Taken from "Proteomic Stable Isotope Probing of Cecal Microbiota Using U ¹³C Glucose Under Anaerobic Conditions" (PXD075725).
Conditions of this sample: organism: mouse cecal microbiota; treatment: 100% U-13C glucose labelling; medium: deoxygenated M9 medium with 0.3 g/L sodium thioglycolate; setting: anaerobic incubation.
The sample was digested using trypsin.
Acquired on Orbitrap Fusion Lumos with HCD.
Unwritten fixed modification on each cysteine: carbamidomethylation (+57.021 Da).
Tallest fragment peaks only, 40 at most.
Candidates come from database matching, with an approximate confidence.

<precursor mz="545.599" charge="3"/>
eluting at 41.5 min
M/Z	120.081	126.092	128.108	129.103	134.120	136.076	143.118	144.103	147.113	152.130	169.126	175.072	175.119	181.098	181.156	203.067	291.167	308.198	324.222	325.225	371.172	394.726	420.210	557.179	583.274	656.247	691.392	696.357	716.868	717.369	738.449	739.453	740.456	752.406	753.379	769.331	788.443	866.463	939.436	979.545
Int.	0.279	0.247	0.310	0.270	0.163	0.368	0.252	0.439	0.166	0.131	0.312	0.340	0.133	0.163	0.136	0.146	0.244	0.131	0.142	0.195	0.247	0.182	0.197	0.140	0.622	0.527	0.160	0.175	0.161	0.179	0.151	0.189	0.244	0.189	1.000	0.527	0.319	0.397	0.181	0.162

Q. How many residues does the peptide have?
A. The peptide has 15 residues.

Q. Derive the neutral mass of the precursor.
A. 1633.775 Da. Working: subtract the proton mass 1.00728 from the m/z, then multiply by 3.

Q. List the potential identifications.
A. DSGCHVIIGLYEGSK
Reliability: 0.99

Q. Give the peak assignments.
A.
* 129.103 = y1-H2O
* 136.076 = imm. Y
* 147.113 = y1
* 175.072 = a2
* 203.067 = b2
* 291.167 = y3
* 420.210 = y4
* 557.179 = b5
* 583.274 = y5
* 656.247 = b6
* 696.357 = y6
* 716.868 = y13²⁺
* 717.369 = y13²⁺ M+1
* 753.379 = y7
* 769.331 = b7
* 866.463 = y8
* 939.436 = b9
* 979.545 = y9

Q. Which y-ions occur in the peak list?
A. y1, y3, y4, y5, y6, y7, y8, y9 and y13.

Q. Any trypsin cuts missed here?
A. There are none.